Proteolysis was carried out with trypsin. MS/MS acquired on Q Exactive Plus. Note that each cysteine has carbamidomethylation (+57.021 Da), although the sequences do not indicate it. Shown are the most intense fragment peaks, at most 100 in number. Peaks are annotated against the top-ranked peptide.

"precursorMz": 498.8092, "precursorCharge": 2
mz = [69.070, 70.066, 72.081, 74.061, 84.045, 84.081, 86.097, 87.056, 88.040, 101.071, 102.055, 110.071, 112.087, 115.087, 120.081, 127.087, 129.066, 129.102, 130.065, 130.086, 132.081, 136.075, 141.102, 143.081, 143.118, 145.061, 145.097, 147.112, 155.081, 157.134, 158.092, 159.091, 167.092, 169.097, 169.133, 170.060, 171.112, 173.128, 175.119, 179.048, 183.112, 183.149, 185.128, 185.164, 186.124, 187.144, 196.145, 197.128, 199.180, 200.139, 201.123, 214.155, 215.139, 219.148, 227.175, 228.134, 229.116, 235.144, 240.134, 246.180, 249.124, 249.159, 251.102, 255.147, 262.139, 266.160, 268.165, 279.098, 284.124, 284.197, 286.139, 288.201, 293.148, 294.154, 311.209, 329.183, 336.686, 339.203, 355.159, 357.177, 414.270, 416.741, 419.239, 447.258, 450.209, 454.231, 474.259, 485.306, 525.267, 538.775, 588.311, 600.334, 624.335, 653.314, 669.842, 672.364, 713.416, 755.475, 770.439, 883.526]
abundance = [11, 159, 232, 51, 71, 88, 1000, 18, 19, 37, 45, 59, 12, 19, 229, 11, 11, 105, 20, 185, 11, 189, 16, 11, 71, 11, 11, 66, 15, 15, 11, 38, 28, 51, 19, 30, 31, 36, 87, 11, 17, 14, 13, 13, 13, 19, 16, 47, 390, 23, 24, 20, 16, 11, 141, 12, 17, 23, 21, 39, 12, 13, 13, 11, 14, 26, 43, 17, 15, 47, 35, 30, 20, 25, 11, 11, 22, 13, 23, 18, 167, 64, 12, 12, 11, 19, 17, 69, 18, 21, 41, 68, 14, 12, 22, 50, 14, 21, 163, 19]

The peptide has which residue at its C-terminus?
Lysine (K).

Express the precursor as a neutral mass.
In daltons, 995.604, from (m/z − 1.00728) × 2.

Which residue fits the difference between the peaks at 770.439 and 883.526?
The spacing of 113.087 matches leucine or isoleucine (L/I), whose residue mass is 113.084.

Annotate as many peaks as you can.
y1 +K at 147.112; y2 +V at 246.180; y4 +PA at 414.270; y5 +A at 485.306; y6 +D at 600.334; y7 +I at 713.416; y8 +G at 770.439; y9 +L at 883.526; b2 +LL at 227.175; b3 +G at 284.197; y1-H2O at 129.102; y1-NH3 at 130.086; a2 at 199.180; int AP-CO at 141.102; int LG-CO at 143.118; int AP at 169.097; int LG at 171.112; int ID-CO at 201.123; int ID at 229.116; int APA at 240.134; int PAV at 268.165; int DAP at 284.124; int GID at 286.139; int APAV at 339.203; int DAPA at 355.159; int GIDA at 357.177; imm. P at 70.066; imm. V at 72.081; imm. K-NH3 at 84.081; imm. L/I at 86.097; imm. D at 88.040

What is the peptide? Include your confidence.
LLGIDAPAVK (99%)

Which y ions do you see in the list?
y1, y2, y4, y5, y6, y7, y8 and y9.

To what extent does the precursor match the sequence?
Computed m/z 498.8080, giving +2.3 ppm error.

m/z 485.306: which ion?
Identity of m/z 485.306: y5 - the last 5 residues (APAVK), charge 1+.